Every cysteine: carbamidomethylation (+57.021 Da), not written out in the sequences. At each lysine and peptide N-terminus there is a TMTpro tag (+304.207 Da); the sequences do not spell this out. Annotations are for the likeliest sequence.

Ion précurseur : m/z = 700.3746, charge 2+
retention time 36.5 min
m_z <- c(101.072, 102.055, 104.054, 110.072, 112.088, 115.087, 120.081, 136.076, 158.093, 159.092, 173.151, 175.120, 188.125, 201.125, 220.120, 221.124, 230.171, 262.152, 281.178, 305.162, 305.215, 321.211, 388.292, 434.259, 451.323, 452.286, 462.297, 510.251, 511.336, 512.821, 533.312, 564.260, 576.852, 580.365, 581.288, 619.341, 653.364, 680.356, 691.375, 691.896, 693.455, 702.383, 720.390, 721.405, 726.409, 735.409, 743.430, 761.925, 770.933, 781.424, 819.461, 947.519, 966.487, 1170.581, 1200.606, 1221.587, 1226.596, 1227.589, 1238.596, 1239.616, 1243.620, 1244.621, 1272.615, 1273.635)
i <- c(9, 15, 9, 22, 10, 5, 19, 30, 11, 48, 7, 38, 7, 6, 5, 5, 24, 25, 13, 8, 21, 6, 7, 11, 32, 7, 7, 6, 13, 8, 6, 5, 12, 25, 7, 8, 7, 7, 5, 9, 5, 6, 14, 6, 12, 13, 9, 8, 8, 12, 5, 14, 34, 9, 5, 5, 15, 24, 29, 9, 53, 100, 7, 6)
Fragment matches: y1+ +R = 175.120 | y4+ +GMF = 510.251 | y5+ +A = 581.288 | y6+ +V = 680.356 | y9+ +GQT = 966.487 | b1+ +E = 434.259 | b3+ +GQ = 619.341 | b4+ +T = 720.390 | b5+ +V = 819.461 | b7+ +AG = 947.519 | y1-NH3+ = 158.093 | y2-NH3+ = 305.162 | y5-NH3+ = 564.260 | b4-H2O+ = 702.383 | p-H2O++ = 691.375 | imm(Q) = 101.072 | imm(E) = 102.055 | imm(M) = 104.054 | imm(R-NH3) = 112.088 | imm(F) = 120.081 | tag ion = 305.215
Potential peptides:
* EGQTVAGMFR 99%
Modified residues: only the fixed ones; Formula: C54[13C]7H99N15[15N]2O18S; Calculated monoisotopic mass: 1398.7250 Da; Error: +6.9 ppm; Explained intensity: 28%; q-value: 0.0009; From protein: Paraneoplastic antigen Ma2 homolog (Pnma2, Q8BHK0); Protein positions: 113-122

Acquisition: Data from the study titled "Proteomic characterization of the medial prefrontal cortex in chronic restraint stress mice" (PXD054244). The specimen is from Mus musculus. The sample: material: medial prefrontal cortex. enzyme=trypsin. The experiment used Orbitrap Fusion Lumos as its mass spectrometer.